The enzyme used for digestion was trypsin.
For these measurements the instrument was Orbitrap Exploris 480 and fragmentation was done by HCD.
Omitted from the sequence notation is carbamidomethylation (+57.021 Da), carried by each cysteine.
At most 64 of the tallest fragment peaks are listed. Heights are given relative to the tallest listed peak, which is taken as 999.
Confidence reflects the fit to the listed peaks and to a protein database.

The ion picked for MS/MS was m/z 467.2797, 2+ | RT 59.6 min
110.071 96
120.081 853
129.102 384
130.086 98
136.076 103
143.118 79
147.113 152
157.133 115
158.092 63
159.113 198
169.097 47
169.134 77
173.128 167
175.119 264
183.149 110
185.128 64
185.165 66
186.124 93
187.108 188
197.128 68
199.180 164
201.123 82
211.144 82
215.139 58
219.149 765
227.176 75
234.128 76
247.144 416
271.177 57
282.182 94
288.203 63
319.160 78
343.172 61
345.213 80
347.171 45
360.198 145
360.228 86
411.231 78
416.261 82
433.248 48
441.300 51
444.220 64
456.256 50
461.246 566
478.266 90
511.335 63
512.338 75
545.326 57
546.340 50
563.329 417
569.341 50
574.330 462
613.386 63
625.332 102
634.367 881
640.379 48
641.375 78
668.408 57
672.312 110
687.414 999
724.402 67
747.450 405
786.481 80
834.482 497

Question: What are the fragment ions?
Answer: 175.119 (y1), 360.198 (y4), 461.246 (y5), 574.330 (y6), 687.414 (y7), 786.481 (y8), 247.144 (b2), 360.228 (b3), 158.092 (y1-NH3), 343.172 (y4-NH3), 444.220 (y5-NH3), 219.149 (a2), 197.128 (internal IT-H2O), 199.180 (internal LI-CO), 215.139 (internal IT), 227.176 (internal LI), 120.081 (immonium F)

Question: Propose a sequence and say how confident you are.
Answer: FVLITGGAR
Reliability: 0.99
Could also be: n/a

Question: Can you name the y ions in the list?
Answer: y1, y4, y5, y6, y7 and y8.

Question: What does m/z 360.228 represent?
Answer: m/z 360.228 is b3: the first 3 residues (FVL), charge 1+.

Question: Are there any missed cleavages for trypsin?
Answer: No missed sites.

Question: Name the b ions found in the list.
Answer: b2 and b3.